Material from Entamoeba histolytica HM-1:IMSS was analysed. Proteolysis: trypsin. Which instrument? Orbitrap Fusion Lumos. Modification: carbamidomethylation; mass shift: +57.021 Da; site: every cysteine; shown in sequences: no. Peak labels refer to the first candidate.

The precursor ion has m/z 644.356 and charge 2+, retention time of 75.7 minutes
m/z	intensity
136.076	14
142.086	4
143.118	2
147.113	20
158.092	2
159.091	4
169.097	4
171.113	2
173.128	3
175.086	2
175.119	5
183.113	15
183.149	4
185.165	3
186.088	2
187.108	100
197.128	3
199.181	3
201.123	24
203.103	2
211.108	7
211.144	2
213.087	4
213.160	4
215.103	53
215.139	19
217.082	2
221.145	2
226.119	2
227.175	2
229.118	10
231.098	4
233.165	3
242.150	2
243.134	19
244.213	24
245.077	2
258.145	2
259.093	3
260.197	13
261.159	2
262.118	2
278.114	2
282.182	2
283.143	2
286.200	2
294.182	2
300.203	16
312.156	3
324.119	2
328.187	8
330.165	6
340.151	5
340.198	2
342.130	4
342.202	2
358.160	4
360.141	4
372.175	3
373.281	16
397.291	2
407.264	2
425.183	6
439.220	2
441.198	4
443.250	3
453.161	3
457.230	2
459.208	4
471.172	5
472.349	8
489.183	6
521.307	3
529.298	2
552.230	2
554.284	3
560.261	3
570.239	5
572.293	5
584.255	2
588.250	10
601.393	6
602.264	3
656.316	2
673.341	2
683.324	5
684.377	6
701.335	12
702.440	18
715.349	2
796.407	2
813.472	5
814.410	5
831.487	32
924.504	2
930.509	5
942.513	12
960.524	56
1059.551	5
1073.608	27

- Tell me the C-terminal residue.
  Lysine, written K.

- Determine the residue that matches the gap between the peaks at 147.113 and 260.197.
  Gap 113.084: leucine or isoleucine (L/I), residue mass 113.084.

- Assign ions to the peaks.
  147.11 -> y(1), 260.20 -> y(2), 373.28 -> y(3), 472.35 -> y(4), 601.39 -> y(5), 702.44 -> y(6), 831.49 -> y(7), 960.52 -> y(8), 1073.61 -> y(9), 215.10 -> b(2), 328.19 -> b(3), 457.23 -> b(4), 813.47 -> y(7)-H2O, 942.51 -> y(8)-H2O, 439.22 -> b(4)-H2O, 187.11 -> a(2), 185.17 -> VI-CO internal, 199.18 -> LL-CO internal, 201.12 -> EV-CO internal, 203.10 -> ET-CO internal, 211.11 -> EV-H2O internal, 213.09 -> ET-H2O internal, 213.16 -> VI internal, 215.14 -> IE-CO internal, 227.18 -> LL internal, 229.12 -> EV internal, 231.10 -> ET internal, 243.13 -> IE internal, 259.09 -> EE internal, 312.16 -> TEV-H2O internal, 330.17 -> TEV internal, 342.13 -> EET-H2O internal, 342.20 -> VIE internal, 360.14 -> EET internal, 372.18 -> IEE internal, 443.25 -> TEVL internal, 459.21 -> ETEV internal, 489.18 -> EETE internal

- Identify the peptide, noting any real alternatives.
  DVIEETEVLLK (almost certain)

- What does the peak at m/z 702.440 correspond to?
  Assignment for m/z 702.440: y(6), i.e. the last 6 residues (TEVLLK), charge 1+.

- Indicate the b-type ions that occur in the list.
  b2, b3 and b4.

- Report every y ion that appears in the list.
  y1, y2, y3, y4, y5, y6, y7, y8 and y9.

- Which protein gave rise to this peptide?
  Phosphopantothenoylcysteine decarboxylase/phosphopantothenate--cysteine ligase, putative (EHI_164490, C4M1T0), residues 370 to 380.